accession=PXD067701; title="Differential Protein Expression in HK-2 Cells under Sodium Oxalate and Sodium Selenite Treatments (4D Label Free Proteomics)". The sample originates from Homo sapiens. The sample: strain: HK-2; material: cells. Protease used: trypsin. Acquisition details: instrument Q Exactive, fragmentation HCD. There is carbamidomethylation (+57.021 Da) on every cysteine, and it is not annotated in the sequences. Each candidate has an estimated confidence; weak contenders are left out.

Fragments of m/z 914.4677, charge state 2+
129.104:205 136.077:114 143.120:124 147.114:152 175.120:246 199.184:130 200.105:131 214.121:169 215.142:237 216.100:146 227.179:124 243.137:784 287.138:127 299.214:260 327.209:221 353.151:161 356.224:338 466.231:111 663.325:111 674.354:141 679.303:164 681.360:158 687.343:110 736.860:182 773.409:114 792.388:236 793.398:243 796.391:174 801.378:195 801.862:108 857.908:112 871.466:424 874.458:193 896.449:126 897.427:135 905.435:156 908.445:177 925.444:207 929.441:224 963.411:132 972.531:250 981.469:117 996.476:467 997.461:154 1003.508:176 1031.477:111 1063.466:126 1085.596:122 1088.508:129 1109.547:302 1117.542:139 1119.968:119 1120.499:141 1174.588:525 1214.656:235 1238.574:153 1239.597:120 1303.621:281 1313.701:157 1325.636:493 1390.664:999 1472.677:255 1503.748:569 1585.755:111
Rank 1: LELFSELAEDKENYK (0.99)
Mods: none
Intensity explained: 36%
From protein: Heat shock protein HSP 90-beta (HSP90AB1, P08238)
Taxon: Homo sapiens
Measured neutral mass: 1826.921 Da
Termini: one end was not made by the enzyme
Labelled peaks: 129.104 y1-H2O | 136.077 imm. Y | 147.114 y1 | 215.142 a2 | 243.137 b2 | 356.224 b3 | 663.325 y11++ | 681.360 y5 | 736.860 y12++ | 793.398 y13++ | 796.391 y6 | 857.908 y14++ | 905.435 prec-H2O++ | 925.444 y7 | 996.476 y8 | 1109.547 y9 | 1238.574 y10 | 1325.636 y11 | 1472.677 y12 | 1585.755 y13